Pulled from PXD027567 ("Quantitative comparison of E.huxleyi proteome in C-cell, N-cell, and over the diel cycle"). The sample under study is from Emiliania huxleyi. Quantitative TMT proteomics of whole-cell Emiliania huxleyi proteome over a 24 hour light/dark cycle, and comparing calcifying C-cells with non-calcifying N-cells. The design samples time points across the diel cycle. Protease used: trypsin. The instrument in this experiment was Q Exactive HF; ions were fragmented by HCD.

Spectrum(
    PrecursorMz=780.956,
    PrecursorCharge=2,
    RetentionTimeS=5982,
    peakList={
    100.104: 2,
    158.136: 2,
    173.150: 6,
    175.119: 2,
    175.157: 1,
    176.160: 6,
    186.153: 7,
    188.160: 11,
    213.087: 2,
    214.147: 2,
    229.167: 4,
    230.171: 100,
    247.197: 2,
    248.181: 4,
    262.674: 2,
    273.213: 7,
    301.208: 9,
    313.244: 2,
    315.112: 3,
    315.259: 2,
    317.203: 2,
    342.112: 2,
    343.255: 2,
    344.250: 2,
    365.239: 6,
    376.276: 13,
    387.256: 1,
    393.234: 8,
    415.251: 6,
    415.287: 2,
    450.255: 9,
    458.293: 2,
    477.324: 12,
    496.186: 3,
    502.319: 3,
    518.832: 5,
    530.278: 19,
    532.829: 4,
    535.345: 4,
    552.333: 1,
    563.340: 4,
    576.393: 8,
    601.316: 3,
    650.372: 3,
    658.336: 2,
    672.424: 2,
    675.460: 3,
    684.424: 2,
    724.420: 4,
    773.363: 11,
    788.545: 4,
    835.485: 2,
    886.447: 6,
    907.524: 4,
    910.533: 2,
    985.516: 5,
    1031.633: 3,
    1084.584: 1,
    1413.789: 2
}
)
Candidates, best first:
1. [+229.1629]-ANDAGDLVVTK[+229.1629] (confident, 99%)
Modified residues: a TMT 6/10/11-plex tag on the N-terminus and a TMT 6/10/11-plex tag on K11; Molecular formula: C62[13C]8H119N15[15N]2O22; Backbone bonds with an ion: 10 of 10; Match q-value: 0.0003; Precursor neutral mass: 1559.897 Da
Ion assignments: y1+ = 376.28; y2+ = 477.32; y3+ = 576.39; y4+ = 675.46; y5+ = 788.55; y8+ = 1031.63; b1+ = 301.21; b2+ = 415.25; b3+ = 530.28; b4+ = 601.32; b5+ = 658.34; b6+ = 773.36; b7+ = 886.45; b8+ = 985.52; b9+ = 1084.58; a1+ = 273.21; a2+ = 387.26; cleaved tag = 230.17